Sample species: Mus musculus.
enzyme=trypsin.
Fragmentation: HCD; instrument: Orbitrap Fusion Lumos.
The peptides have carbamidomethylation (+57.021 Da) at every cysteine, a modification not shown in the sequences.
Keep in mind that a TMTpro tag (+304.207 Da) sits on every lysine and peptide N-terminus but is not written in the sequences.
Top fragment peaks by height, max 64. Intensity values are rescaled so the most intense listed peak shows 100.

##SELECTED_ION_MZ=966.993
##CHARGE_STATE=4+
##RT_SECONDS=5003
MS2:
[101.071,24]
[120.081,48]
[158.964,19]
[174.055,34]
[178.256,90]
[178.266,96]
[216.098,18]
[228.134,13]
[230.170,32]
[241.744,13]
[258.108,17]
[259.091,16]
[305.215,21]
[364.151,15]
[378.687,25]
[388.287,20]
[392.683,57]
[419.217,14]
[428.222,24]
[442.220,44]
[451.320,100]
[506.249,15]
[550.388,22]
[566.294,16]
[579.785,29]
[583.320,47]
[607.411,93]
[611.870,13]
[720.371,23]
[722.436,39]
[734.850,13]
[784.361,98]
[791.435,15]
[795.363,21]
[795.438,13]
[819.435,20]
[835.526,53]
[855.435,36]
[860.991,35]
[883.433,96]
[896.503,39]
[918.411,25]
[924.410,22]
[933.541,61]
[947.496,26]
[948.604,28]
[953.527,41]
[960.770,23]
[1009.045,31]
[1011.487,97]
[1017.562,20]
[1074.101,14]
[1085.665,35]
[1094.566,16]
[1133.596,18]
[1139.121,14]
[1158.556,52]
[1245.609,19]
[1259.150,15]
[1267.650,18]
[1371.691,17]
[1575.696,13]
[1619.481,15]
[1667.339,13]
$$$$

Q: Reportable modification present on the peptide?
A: Yes, the peptide is modified: oxidation on M2 and dioxidation on W4.

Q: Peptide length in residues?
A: Number of residues: 28.

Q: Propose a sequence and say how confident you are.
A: GM[+15.9949]GW[+31.9898]VQFSSQEELQNALQQEHHIIDGVK
P(correct): 90%

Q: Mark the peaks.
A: y1 = 451.320, y2 = 550.388, y3 = 607.411, y4 = 722.436, y5 = 835.526, y6 = 948.604, y7 = 1085.665, y8²⁺ = 611.870, y12²⁺ = 860.991, y13²⁺ = 896.503, y14²⁺ = 953.527, y15²⁺ = 1017.562, y16²⁺ = 1074.101, b3 = 566.294, b4 = 784.361, b5 = 883.433, b6 = 1011.487, b7 = 1158.556, b8 = 1245.609, y11-H2O²⁺ = 795.438, y15-NH3²⁺ = 1009.045, b5-CH4SO = 819.435, b6-CH4SO = 947.496, b7-CH4SO = 1094.566, a5 = 855.435, int SQ = 216.098, int VQ = 228.134, int QE = 258.108, int EE = 259.091, immonium Q = 101.071, immonium F = 120.081, intact tag = 305.215

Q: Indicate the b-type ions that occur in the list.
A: b3, b4, b5, b6, b7 and b8.

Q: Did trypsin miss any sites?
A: There are none.

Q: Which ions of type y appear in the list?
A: y1, y2, y3, y4, y5, y6, y7, y8, y12, y13, y14, y15 and y16.

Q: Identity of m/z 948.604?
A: Peak at m/z 948.604, assigned y6: the last 6 residues (IIDGVK), charge 1+.